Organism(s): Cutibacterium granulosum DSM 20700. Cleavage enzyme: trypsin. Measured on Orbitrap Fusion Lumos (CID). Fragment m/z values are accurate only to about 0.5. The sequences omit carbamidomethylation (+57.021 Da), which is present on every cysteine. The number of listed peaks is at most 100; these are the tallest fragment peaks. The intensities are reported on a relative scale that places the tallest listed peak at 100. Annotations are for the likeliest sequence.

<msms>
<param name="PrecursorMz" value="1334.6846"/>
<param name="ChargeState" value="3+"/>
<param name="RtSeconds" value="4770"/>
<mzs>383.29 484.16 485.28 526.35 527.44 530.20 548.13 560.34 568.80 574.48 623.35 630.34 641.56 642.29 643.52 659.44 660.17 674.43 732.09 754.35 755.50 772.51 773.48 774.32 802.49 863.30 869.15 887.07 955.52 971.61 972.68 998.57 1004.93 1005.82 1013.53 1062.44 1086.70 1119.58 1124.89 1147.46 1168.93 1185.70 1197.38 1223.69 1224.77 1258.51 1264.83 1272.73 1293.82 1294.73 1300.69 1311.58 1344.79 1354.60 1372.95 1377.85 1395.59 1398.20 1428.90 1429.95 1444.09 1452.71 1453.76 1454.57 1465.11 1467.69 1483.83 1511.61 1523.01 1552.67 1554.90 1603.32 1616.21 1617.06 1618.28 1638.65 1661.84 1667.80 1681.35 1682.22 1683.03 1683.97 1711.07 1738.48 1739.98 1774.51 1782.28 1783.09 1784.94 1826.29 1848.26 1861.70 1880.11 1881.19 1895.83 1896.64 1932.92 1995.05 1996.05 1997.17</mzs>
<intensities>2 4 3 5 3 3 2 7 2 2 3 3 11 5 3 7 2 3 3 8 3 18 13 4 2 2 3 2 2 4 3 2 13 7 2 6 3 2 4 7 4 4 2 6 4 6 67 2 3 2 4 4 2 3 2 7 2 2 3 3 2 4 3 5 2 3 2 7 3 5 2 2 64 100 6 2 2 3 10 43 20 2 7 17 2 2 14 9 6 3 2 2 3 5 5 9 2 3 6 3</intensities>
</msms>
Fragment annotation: y11 at 1168.93 | y13 at 1428.90 | y18^2+ at 1004.93 | y21^2+ at 1147.46 | y30^2+ at 1616.21 | y31^2+ at 1681.35 | y35^2+ at 1895.83 | b6 at 641.56 | b7 at 772.51 | b18 at 1880.11 | b19 at 1995.05 | b12-H2O at 1293.82 | b12-H2O iso1 at 1294.73 | y13 iso1 at 1429.95
Possible sequences:
* VLPMSLMPLDITAEVVGLDPNRPDEMYSLTGQSTIAK 90%
Mods: none
Formula: C175H289N43O57S3
Calculated monoisotopic mass: 4001.0200 Da
Precursor error: +3.0 ppm
Bond coverage: 8 of 36
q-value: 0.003
Observed mass: 4001.032 Da